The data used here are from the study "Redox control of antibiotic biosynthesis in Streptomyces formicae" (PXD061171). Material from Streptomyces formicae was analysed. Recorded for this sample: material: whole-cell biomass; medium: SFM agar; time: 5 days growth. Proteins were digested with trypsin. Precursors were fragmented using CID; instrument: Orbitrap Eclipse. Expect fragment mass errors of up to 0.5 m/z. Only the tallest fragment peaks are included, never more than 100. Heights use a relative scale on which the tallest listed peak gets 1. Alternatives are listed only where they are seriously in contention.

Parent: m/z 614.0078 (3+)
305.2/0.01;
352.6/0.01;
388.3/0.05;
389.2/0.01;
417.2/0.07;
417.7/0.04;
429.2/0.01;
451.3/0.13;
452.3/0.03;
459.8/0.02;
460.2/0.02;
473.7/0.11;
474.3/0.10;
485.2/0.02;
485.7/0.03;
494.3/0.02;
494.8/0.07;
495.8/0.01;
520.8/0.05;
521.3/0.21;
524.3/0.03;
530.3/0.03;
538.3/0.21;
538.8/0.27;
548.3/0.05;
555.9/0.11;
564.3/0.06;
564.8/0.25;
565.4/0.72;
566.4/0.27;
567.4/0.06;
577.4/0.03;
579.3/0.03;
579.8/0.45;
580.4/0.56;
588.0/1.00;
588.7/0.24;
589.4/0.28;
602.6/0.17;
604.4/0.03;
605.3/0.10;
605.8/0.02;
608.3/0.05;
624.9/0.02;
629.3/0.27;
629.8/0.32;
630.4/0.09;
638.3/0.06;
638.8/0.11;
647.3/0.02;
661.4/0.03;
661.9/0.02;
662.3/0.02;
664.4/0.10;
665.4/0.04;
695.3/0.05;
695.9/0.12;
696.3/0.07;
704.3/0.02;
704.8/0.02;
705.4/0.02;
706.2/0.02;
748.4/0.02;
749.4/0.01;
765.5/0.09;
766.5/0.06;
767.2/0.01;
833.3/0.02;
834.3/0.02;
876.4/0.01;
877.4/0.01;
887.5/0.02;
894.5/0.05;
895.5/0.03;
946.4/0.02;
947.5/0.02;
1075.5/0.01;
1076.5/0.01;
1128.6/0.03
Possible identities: {"[TMTpro]-FHDEIETVNK[TMTpro]": 0.99}
Modifications: a TMTpro tag on the N-terminus and a TMTpro tag on K10
Chemical formula: C70[13C]14H132N16[15N]4O25
Theoretical neutral mass: 1839.0024 Da
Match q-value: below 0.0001
Protein match: 5'-nucleotidase (KY5_3801c, A0A291QAT5)
Residues: 250-259
Observed mass: 1839.002 Da
Fragment ions: 417.2 b4^2, 451.3 y1, 473.7 b5^2, 538.3 b6^2, 548.3 y2-NH3, 565.4 y2, 566.4 y2 iso1, 579.8 b7-H2O^2, 588.7 b7^2, 589.4 b2, 629.3 b8-H2O^2, 638.3 b8^2, 664.4 y3, 665.4 y3 iso1, 765.5 y4, 766.5 y4 iso1, 894.5 y5, 895.5 y5 iso1, 1075.5 b6